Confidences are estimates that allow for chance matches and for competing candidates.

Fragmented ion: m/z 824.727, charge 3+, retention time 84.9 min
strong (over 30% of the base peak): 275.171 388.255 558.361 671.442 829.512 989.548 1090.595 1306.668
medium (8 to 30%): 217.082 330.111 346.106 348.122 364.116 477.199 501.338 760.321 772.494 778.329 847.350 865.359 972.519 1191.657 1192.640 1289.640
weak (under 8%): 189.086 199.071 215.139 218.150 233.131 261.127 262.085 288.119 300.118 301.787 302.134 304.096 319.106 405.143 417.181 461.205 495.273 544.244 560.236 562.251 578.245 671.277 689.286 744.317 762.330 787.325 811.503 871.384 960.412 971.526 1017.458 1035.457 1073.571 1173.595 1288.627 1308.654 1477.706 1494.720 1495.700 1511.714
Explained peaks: {"y2": 218.150, "y3": 275.171, "y4": 388.255, "y5": 501.338, "y6": 558.361, "y7": 671.442, "y8": 772.494, "y9": 829.512, "y10": 989.548, "y10 2+": 495.273, "y11": 1090.595, "y12": 1191.657, "y13": 1306.668, "y15": 1494.720, "b2": 217.082, "b3": 364.116, "b4": 477.199, "b5": 578.245, "b7": 778.329, "b8": 865.359, "b10": 1035.457, "y9-H2O": 811.503, "y10-H2O": 971.526, "y10-NH3": 972.519, "y11-NH3": 1073.571, "y13-NH3": 1289.640, "y15-NH3": 1477.706, "b2-H2O": 199.071, "b3-CH4SO": 300.118, "b3-H2O": 346.106, "b5-H2O": 560.236, "b6-H2O": 689.286, "b7-H2O": 760.321, "b8-H2O": 847.350, "b10-H2O": 1017.458, "a2": 189.086, "LT internal": 215.139, "M[Oxidation]L-CO internal": 233.131, "M[Oxidation]L internal": 261.127, "TC[Carbamidomethyl] internal": 262.085, "EAS internal": 288.119, "TEA internal": 302.134, "GMD internal": 304.096, "TC[Carbamidomethyl]G internal": 319.106, "MDT-H2O internal": 330.111, "MDT internal": 348.122, "GMDT internal": 405.143, "LGMD internal": 417.181}
Top hit: DTM[Oxidation]LTEASLGMDTTC[Carbamidomethyl]GTLGLIGAK
Confidence: 0.99
Mods: oxidation on M3 and carbamidomethylation on C15
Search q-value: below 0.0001
Organism: Sordaria macrospora
Measured neutral mass: 2471.159 Da

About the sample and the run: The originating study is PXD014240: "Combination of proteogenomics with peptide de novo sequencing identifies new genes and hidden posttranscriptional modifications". Species: Sordaria macrospora. The sample: strain: R19027 (wild type); genotype: wild type; genome: PRJNA391581; material: mycelium; time: 7 days; medium: BMM liquid medium; method: trypsin digestion, pH 8. Digestion was done with trypsin.